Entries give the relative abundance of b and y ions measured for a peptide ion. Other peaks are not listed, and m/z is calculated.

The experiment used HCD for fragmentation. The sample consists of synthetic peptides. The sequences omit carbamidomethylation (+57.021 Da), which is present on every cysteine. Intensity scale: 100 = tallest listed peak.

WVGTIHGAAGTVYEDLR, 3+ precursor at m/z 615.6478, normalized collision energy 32
ion at 175.119, 16.0 <y1>; ion at 286.155, 14.0 <b2>; ion at 288.203, 100.0 <y2>; ion at 348.172, 3.0 <y5++>
ion at 403.230, 11.0 <y3>; ion at 532.273, 22.0 <y4>; ion at 644.818, 45.0 <y12++>; ion at 694.367, 3.0 <b6>
ion at 695.336, 65.0 <y5>; ion at 701.360, 4.0 <y13++>; ion at 751.389, 2.0 <b7>; ion at 780.394, 49.0 <y15++>
ion at 794.404, 19.0 <y6>; ion at 822.426, 2.0 <b8>; ion at 829.928, 19.0 <y16++>; ion at 893.463, 6.0 <b9>
ion at 895.452, 7.0 <y7>; ion at 950.484, 4.0 <b10>; ion at 952.473, 27.0 <y8>; ion at 1023.511, 22.0 <y9>
ion at 1051.532, 6.0 <b11>; ion at 1094.548, 14.0 <y10>; ion at 1150.600, 2.0 <b12>; ion at 1151.569, 56.0 <y11>
ion at 1288.628, 11.0 <y12>; ion at 1313.664, 1.0 <b13>

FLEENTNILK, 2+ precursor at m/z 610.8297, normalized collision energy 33
ion at 147.113, 18.2 <y1>; ion at 260.197, 17.0 <y2>; ion at 261.160, 38.6 <b2>; ion at 373.281, 5.7 <y3>
ion at 390.202, 4.5 <b3>; ion at 480.753, 3.4 <y8++>; ion at 487.324, 12.5 <y4>; ion at 588.372, 10.2 <y5>
ion at 702.414, 20.5 <y6>; ion at 831.457, 36.4 <y7>; ion at 848.378, 2.3 <b7>; ion at 960.500, 100.0 <y8>
ion at 1073.584, 14.8 <y9>

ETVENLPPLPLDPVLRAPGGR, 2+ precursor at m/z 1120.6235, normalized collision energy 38
ion at 175.119, 9.0 <y1>; ion at 231.098, 6.0 <b2>; ion at 330.166, 6.0 <b3>; ion at 386.215, 15.0 <y4>
ion at 457.252, 14.0 <y5>; ion at 459.209, 7.0 <b4>; ion at 573.251, 8.0 <b5>; ion at 613.353, 3.0 <y6>
ion at 624.365, 8.0 <y12++>; ion at 686.336, 9.0 <b6>; ion at 729.433, 4.0 <y14++>; ion at 777.959, 36.0 <y15++>
ion at 834.501, 6.0 <y16++>; ion at 891.523, 5.0 <y17++>; ion at 922.558, 100.0 <y9>; ion at 1247.722, 4.0 <y12>
ion at 1457.859, 2.0 <y14>; ion at 1554.911, 6.0 <y15>

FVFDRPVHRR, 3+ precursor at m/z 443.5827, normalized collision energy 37
ion at 175.119, 100.0 <y1>; ion at 247.144, 6.0 <b2>; ion at 331.220, 3.0 <y2>; ion at 332.704, 13.0 <y5++>
ion at 410.754, 19.0 <y6++>; ion at 468.279, 4.0 <y3>; ion at 541.802, 30.0 <y8++>; ion at 591.336, 16.0 <y9++>
ion at 664.400, 9.0 <y5>; ion at 762.393, 3.0 <b6>

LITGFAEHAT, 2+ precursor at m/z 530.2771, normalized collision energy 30
ion at 120.066, 7.0 <y1>; ion at 191.103, 1.0 <y2>; ion at 227.175, 49.0 <b2>; ion at 328.162, 22.0 <y3>
ion at 328.223, 7.0 <b3>; ion at 385.245, 1.0 <b4>; ion at 417.193, 5.0 <y8++>; ion at 457.204, 7.0 <y4>
ion at 470.748, 1.0 <b9++>; ion at 528.241, 12.0 <y5>; ion at 675.310, 11.0 <y6>; ion at 732.331, 24.0 <y7>
ion at 833.379, 100.0 <y8>; ion at 946.463, 6.0 <y9>

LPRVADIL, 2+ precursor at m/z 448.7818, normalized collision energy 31
ion at 132.102, 22.0 <y1>; ion at 245.186, 2.0 <y2>; ion at 326.692, 7.0 <b6++>; ion at 367.245, 2.0 <b3>
ion at 466.314, 1.0 <b4>; ion at 537.351, 2.0 <b5>; ion at 652.378, 100.0 <b6>; ion at 686.420, 2.0 <y6>
ion at 765.462, 18.0 <b7>; ion at 783.472, 7.0 <y7>

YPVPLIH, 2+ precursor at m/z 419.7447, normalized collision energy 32
ion at 156.077, 90.0 <y1>; ion at 240.152, 9.0 <y4++>; ion at 261.123, 25.0 <b2>; ion at 269.161, 37.0 <y2>
ion at 338.213, 9.0 <y6++>; ion at 382.245, 6.0 <y3>; ion at 479.298, 100.0 <y4>; ion at 578.366, 10.0 <y5>
ion at 675.419, 6.0 <y6>

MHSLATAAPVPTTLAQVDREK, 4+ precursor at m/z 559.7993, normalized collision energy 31
ion at 147.113, 2.0 <y1>; ion at 269.107, 4.0 <b2>; ion at 321.157, 1.0 <b6++>; ion at 356.139, 2.0 <b3>
ion at 356.676, 4.0 <b7++>; ion at 392.195, 3.0 <b8++>; ion at 419.898, 7.0 <y11+++>; ion at 432.257, 4.0 <y3>
ion at 440.721, 2.0 <b9++>; ion at 469.223, 2.0 <b4>; ion at 485.272, 3.0 <y13+++>; ion at 530.293, 4.0 <y9++>
ion at 540.260, 5.0 <b5>; ion at 547.283, 3.0 <y4>; ion at 580.817, 5.0 <y10++>; ion at 629.344, 100.0 <y11++>
ion at 641.308, 6.0 <b6>; ion at 646.352, 4.0 <y5>; ion at 678.878, 6.0 <y12++>; ion at 712.345, 15.0 <b7>
ion at 727.404, 28.0 <y13++>; ion at 762.923, 3.0 <y14++>; ion at 774.410, 5.0 <y6>; ion at 783.382, 14.0 <b8>
ion at 845.448, 8.0 <y7>; ion at 958.532, 3.0 <y8>; ion at 1059.579, 4.0 <y9>; ion at 1160.627, 2.0 <y10>
ion at 1257.680, 10.0 <y11>

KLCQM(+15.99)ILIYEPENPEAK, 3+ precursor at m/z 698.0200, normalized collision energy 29
ion at 147.113, 6.0 <y1>; ion at 218.150, 6.0 <y2>; ion at 339.159, 17.0 <b5++>; ion at 392.695, 29.0 <y7++>
ion at 395.701, 10.0 <b6++>; ion at 444.245, 25.0 <y4>; ion at 452.243, 10.0 <b7++>; ion at 508.785, 5.0 <b8++>
ion at 530.276, 3.0 <b4>; ion at 558.288, 13.0 <y5>; ion at 590.317, 2.0 <b9++>; ion at 677.311, 19.0 <b5>
ion at 687.331, 6.0 <y6>; ion at 784.384, 100.0 <y7>; ion at 790.395, 35.0 <b6>; ion at 903.479, 42.0 <b7>
ion at 913.426, 15.0 <y8>; ion at 973.474, 1.0 <b16++>; ion at 1016.563, 36.0 <b8>; ion at 1076.490, 31.0 <y9>
ion at 1179.626, 4.0 <b9>; ion at 1189.573, 8.0 <y10>; ion at 1308.669, 4.0 <b10>